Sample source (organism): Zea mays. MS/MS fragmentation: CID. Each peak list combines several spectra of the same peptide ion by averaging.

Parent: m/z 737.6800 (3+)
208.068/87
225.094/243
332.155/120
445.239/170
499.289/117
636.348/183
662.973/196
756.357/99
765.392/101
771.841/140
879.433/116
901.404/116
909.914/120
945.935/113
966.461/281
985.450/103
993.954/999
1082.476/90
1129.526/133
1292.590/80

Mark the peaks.
499.289: y4; 636.348: y5; 765.392: y6; 879.433: y7; 966.461: y8; 1129.526: y9; 1292.590: y10; 771.841: y12++; 909.914: y14++; 993.954: y16++; 662.973: y16+++; 225.094: b2; 756.357: b7; 1082.476: b9; 985.450: y16-NH3++; 901.404: b8-H2O; 332.155: PAY internal; 445.239: PAYL internal

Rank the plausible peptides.
SHPAYLSYYYSNEHLNPR
P(correct): 0.99